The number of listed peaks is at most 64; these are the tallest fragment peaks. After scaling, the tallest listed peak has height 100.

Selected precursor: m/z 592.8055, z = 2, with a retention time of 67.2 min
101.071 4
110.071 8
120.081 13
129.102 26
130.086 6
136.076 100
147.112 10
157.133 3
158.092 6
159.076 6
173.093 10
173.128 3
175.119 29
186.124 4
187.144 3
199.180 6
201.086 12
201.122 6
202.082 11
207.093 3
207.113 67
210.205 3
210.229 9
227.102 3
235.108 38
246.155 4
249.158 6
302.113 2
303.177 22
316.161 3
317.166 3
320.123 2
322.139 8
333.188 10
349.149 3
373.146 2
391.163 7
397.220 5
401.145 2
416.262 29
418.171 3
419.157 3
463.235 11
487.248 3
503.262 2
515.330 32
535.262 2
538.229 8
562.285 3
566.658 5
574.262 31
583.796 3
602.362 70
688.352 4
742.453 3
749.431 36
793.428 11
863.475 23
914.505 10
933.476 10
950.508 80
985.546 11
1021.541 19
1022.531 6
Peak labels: imm(Y) (136.076); y9 (950.508); y6 (602.362); a2 (207.113); b2 (235.108); y7 (749.431); y5 (515.330); y1 (175.119); y4 (416.262); y8 (863.475); y3 (303.177); y10 (1021.541); imm(F) (120.081); internal SN (202.082); y9-NH3 (933.476); b3 (322.139); y1-NH3 (158.092); internal AS (159.076); y2 (246.155); b4-NH3 (419.157); internal SNF (349.149); parent-H2O²⁺ (583.796); b4-H2O (418.171)
Best candidate: YASNFSVIGAR - near certain
Modifications: none; Elemental formula: C53H81N15O16; Precursor mass error: -1.8 ppm; Backbone bonds with an ion: 10 of 10; Organism: Homo sapiens; Residues the ladder does not order: none

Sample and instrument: The sample was sourced from Homo sapiens. Sample conditions: material: cultured breast cancer cells. Method used for fragmentation: HCD.